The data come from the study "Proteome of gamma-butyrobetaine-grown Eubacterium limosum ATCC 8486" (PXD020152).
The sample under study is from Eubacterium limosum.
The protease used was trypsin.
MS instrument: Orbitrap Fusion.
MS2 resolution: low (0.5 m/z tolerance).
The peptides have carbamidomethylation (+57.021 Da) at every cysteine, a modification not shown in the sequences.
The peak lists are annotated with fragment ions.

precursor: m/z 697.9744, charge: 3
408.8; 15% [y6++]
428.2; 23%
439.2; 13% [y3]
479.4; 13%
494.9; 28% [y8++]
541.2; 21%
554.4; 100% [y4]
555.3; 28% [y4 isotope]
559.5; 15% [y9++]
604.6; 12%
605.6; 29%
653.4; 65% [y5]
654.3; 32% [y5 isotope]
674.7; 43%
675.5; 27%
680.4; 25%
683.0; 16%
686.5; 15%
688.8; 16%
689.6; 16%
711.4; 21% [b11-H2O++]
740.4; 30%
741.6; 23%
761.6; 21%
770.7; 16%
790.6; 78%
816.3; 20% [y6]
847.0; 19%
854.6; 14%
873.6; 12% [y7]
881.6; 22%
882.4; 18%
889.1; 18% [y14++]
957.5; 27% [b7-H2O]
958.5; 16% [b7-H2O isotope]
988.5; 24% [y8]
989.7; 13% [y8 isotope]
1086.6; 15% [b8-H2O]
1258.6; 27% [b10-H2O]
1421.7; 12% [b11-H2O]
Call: EWLDHFFEN(+0.98)GYVDTYR (confident)
Elemental formula: C98H126N22O30
Mass error: +0.2 ppm
Backbone bonds with an ion: 8 of 15
Observed mass: 2090.901 Da
Order not fixed by the main ion series: E1-W2, L3-F7, T14-R16